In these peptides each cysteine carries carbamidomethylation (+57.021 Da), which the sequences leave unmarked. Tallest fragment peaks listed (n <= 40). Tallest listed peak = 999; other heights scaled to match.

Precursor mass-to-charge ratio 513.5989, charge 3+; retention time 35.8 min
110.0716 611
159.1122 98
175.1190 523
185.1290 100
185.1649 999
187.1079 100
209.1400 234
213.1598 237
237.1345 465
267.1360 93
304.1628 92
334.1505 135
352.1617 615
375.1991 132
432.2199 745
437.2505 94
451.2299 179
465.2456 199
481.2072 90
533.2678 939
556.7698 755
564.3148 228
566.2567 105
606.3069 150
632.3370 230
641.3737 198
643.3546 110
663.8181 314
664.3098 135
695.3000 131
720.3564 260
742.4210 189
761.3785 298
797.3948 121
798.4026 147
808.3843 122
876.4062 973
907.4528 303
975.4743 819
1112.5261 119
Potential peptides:
1. VLDVHVDEVTGAER - near certain, 99%
Elemental formula: C65H107N19O24
Calculated mass: 1537.7736 Da
Mass error: +0.8 ppm
Backbone bonds with an ion: 13 of 13
Protein: Uncharacterized protein (FRAAL1295, Q0RR66)
Location: 100-113
Organism: Frankia alni
Assignments:
| m/z | ion |
|---|---|
| 185.1649 | a(2) |
| 876.4062 | y(8) |
| 533.2678 | y(5) |
| 975.4743 | y(9) |
| 556.7698 | y(10)(2+) |
| 432.2199 | y(4) |
| 352.1617 | DVH internal |
| 110.0716 | imm H |
| 175.1190 | y(1) |
| 237.1345 | VH internal |
| 663.8181 | y(12)(2+) |
| 907.4528 | b(8) |
| 761.3785 | y(7) |
| 720.3564 | y(13)(2+) |
| 213.1598 | b(2) |
| 209.1400 | VH-28 internal |
| 632.3370 | y(6) |
| 564.3148 | b(5) |
| 465.2456 | LDVH internal |
| 451.2299 | DVHV internal |
| 606.3069 | y(11)(2+) |
| 375.1991 | y(3) |
| 1112.5261 | y(10) |
| 267.1360 | y(5)(2+) |
| 304.1628 | y(2) |
| 481.2072 | HVDE internal |

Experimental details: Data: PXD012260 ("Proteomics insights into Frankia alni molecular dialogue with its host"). Taxon: Frankia alni ACN14a. Experimental condition: strain: ACN14a. Digestion of the proteins employed trypsin. Mass spectrometer: Q Exactive.